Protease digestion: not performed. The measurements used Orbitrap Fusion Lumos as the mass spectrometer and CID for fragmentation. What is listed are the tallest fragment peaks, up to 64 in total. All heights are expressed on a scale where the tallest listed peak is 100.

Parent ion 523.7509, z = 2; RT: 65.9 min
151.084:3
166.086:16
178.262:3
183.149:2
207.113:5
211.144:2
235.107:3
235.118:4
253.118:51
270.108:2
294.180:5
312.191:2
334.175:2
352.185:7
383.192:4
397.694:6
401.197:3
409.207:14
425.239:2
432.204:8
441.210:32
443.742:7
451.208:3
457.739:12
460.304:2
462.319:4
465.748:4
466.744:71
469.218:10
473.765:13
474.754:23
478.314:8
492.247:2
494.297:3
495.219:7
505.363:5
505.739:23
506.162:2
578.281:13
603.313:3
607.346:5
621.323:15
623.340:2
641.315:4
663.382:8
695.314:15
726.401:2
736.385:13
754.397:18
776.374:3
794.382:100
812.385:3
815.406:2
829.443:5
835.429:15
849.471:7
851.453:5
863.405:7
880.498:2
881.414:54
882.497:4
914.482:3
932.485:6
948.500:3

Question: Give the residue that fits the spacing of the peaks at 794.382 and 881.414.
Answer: The gap equals 87.032 and corresponds to serine (S), which has a residue mass of 87.032.

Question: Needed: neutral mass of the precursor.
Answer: 1045.487 Da, found by subtracting 1.00728 from the m/z and multiplying the difference by 2.

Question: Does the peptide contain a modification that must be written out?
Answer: No, none.

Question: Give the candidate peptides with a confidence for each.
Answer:
1. HPSFPEVSF - very strong

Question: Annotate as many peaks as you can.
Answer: y1+ at 166.09, y2-H2O+ at 235.11, b2+ at 235.12, y2+ at 253.12, y3-H2O+ at 334.18, y3+ at 352.19, b7++ at 397.69, b8-H2O++ at 432.20, b8++ at 441.21, b4-H2O+ at 451.21, b4+ at 469.22, y5+ at 578.28, b6+ at 695.31, b7-H2O+ at 776.37, b7+ at 794.38, y7+ at 812.39, b8-H2O+ at 863.41, b8+ at 881.41
Likely also present: LPGDFREVL [z=2] - b2+ at 211.14, b4+ at 383.19, y5+ at 663.38, b7+ at 815.41, y7+ at 835.43, y8+ at 932.49